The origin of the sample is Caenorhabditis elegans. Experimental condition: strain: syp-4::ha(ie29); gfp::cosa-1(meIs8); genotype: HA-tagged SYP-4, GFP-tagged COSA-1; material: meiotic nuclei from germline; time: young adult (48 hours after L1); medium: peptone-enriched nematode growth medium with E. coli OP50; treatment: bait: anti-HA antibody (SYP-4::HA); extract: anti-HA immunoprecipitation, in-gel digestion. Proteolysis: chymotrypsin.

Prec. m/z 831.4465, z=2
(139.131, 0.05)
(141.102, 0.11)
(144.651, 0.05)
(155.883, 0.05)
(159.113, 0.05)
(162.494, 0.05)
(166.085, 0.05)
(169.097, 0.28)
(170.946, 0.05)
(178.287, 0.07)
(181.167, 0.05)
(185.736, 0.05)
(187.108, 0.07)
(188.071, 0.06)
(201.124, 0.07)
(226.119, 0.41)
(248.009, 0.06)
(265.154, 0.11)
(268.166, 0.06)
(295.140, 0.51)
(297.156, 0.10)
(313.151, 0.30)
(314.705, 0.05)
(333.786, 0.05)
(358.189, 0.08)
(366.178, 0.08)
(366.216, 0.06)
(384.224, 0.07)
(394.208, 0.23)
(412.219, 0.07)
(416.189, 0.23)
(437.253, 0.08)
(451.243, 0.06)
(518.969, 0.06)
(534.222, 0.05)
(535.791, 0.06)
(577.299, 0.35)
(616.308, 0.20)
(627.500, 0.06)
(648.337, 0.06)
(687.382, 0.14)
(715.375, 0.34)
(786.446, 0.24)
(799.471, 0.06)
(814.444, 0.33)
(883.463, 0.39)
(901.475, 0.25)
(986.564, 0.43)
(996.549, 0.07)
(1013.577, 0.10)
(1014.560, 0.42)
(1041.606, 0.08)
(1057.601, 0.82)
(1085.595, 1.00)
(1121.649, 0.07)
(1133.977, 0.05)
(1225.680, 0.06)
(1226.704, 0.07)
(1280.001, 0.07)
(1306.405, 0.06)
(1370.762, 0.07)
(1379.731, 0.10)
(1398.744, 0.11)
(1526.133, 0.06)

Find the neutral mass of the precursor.
By the relation M = (m/z − 1.00728) × 2, M is 1660.878 Da.

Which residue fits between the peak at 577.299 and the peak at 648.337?
The spacing of 71.038 matches alanine (A), whose residue mass is 71.037.

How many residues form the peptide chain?
Residue count: 17.

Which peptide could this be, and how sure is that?
RSGDSIVVSIAPAGSVF
Confidence: firm

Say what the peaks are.
y1 (166.085), internal PAG (226.119), y2 (265.154), internal APAG (297.156), internal PAGS (313.151), internal PAGSV (412.219), b4 (416.189), b9++ (451.243), y6 (577.299), b6 (616.308), y7 (648.337), a7 (687.382), b7 (715.375), a8 (786.446), b8 (814.444), b9-H2O (883.463), b9 (901.475), a10 (986.564), b10-H2O (996.549), b10 (1014.560), a11 (1057.601), b11 (1085.595), b15-H2O (1379.731)

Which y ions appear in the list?
y1, y2, y6 and y7.

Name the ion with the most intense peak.
Assignment for m/z 1085.595: b11, i.e. the first 11 residues (RSGDSIVVSIA), charge 1+.